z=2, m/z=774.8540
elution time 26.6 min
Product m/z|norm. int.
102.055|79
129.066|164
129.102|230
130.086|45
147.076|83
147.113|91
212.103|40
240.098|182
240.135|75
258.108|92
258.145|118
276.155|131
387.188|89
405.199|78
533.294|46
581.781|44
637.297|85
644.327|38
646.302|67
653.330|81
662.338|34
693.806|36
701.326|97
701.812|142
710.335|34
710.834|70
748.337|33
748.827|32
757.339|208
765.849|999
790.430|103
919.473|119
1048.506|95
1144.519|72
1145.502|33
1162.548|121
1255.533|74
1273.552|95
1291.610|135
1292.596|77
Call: EQENEEKEKEEK (confidence 99%)
Chemical formula: C62H101N17O29 | Precursor error: -1.1 ppm | Intensity explained: 79% | Cleavages seen: 11 of 11 | From protein: Protein phosphatase 1 regulatory subunit 12A (PPP1R12A, O14974) | Location: 721-732 | Taxon: Homo sapiens | Order not fixed by the main ion series: none
Peak labels: 102.055 a(1)+, 129.102 y(1)-H2O+, 130.086 y(1)-NH3+, 147.113 y(1)+, 240.098 b(2)-H2O+, 258.108 b(2)+, 258.145 y(2)-H2O+, 276.155 y(2)+, 387.188 y(3)-H2O+, 405.199 y(3)+, 533.294 y(4)+, 581.781 y(9)++, 637.297 y(10)-H2O++, 644.327 y(5)-H2O+, 646.302 y(10)++, 662.338 y(5)+, 701.326 y(11)-H2O++, 701.812 b(11)++, 710.335 y(11)++, 765.849 precursor-H2O++, 790.430 y(6)+, 919.473 y(7)+, 1048.506 y(8)+, 1144.519 b(9)+, 1162.548 y(9)+, 1255.533 b(10)-H2O+, 1273.552 b(10)+, 1291.610 y(10)+

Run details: The biological source of the sample is Homo sapiens. The sample: fraction: 01. Digestion of the proteins employed trypsin. MS2 fragmentation method: HCD.